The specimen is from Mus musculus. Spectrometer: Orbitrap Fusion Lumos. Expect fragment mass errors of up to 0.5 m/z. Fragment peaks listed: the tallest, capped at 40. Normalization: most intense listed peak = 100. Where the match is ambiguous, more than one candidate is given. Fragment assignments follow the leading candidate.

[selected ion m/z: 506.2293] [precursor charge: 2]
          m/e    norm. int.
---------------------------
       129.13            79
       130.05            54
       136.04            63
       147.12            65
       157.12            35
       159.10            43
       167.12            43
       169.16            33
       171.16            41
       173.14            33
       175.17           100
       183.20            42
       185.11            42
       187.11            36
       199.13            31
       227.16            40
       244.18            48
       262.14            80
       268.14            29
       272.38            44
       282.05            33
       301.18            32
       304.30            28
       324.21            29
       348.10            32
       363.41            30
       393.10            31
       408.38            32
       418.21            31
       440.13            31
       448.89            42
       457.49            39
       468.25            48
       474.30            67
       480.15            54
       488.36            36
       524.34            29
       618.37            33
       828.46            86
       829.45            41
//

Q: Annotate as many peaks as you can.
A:
mz,ion
175.17,y1
262.14,y2
474.30,y4
618.37,y6
157.12,y1-H2O
183.20,b2-H3PO4
457.49,prec-H3PO4 2+

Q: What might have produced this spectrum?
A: LS[+79.9663]LGSPDSR (prob. 98%)

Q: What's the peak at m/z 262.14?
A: m/z 262.14 = y2; the last 2 residues (SR), charge 1+.

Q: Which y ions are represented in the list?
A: y1, y2, y4 and y6.